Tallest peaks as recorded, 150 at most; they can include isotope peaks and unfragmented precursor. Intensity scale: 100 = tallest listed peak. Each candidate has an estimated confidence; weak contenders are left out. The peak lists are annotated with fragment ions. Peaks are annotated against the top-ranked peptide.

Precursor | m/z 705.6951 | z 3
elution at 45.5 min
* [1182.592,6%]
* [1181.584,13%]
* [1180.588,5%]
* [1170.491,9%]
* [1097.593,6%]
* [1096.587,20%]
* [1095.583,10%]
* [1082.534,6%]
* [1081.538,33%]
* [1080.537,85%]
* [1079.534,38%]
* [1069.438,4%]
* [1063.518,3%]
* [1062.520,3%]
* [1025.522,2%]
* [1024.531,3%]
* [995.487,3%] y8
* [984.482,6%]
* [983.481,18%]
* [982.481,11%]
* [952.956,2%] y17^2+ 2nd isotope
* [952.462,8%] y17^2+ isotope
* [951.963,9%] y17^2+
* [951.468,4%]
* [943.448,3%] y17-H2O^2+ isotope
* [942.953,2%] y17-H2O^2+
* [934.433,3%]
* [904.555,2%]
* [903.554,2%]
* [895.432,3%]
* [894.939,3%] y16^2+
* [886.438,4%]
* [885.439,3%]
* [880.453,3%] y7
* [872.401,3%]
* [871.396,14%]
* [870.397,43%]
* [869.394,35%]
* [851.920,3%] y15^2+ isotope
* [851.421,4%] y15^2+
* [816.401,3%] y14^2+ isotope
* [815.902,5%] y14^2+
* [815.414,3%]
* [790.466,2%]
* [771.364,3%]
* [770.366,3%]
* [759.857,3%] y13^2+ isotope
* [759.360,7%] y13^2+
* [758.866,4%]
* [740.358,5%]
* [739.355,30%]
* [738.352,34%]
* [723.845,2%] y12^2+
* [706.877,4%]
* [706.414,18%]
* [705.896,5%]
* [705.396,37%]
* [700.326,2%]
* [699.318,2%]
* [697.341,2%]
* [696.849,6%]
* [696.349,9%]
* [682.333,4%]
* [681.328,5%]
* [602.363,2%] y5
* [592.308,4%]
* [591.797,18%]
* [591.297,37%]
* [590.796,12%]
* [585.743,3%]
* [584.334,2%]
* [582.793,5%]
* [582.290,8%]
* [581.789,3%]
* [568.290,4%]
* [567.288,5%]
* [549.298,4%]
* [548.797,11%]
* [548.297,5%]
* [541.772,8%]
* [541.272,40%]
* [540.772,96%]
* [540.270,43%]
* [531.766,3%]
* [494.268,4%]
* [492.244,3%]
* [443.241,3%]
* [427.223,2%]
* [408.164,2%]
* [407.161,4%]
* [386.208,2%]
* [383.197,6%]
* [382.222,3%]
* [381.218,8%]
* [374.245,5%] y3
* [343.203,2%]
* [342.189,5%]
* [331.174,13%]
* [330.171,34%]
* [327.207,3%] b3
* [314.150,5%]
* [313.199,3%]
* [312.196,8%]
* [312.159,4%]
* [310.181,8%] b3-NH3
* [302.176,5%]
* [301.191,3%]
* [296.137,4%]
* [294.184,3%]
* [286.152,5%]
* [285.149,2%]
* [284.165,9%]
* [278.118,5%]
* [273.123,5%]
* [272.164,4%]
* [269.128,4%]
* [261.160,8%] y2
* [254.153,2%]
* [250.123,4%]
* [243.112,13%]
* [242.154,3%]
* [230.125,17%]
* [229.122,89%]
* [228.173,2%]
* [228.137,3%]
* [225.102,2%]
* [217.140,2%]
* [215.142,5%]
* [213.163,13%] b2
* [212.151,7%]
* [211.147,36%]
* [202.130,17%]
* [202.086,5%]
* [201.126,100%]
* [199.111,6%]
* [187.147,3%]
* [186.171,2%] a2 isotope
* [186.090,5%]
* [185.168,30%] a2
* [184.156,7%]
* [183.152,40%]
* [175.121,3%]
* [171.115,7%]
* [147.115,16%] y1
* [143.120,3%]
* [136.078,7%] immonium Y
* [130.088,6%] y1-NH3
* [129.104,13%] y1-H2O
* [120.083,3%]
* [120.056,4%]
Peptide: VLNSAIANAEHN(deam)YDLDINK, probability 80%; VLNSAIAN(deam)AEHNYDLDINK, probability 10%
Protein match: Large ribosomal subunit protein uL22 (rplV, A0A1D2LCI4)
Location: 54-72

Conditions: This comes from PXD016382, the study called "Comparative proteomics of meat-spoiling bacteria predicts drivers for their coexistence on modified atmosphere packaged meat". Conditions of this sample: material: bacterial cells; medium: meat simulation medium; time: exponential growth phase. Protein digestion was performed with trypsin. For these measurements the instrument was Q Exactive HF-X and fragmentation was done by HCD.